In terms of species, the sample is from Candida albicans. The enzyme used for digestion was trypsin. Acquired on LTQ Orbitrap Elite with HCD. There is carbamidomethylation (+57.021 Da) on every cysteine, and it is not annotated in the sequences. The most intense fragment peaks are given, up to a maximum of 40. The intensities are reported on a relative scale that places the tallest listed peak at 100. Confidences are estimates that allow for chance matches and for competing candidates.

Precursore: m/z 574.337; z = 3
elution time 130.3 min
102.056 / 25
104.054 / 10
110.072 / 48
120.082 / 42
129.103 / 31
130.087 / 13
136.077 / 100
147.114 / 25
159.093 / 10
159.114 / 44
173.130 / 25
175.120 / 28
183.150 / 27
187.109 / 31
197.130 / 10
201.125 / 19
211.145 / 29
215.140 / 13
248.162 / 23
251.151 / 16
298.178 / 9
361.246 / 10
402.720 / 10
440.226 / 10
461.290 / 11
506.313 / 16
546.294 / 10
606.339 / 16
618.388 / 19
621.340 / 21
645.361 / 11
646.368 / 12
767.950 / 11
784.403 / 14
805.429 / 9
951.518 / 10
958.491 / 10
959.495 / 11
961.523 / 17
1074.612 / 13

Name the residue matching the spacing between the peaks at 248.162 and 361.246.
The match is leucine or isoleucine (L/I): gap 113.084, residue mass 113.084.

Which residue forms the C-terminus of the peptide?
K (lysine).

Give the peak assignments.
110.072 (imm(H)), 129.103 (y1-H2O), 130.087 (y1-NH3), 147.114 (y1), 159.114 (a2), 187.109 (b2), 248.162 (y2), 298.178 (internal-SPL), 361.246 (y3), 461.290 (internal-PLIH), 606.339 (y11++), 618.388 (y6), 767.950 (y14++), 961.523 (y9), 1074.612 (y10)

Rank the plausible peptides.
VSPLIHLN[Deamidated]DIGSLLTK (prob. 95%)

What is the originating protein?
Methyltransferase type 11 domain-containing protein (CAALFM_C301120WA, Q5A9X0), residues 259 to 274.

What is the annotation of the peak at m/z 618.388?
That's y6 at m/z 618.388, in other words the last 6 residues (GSLLTK), charge 1+.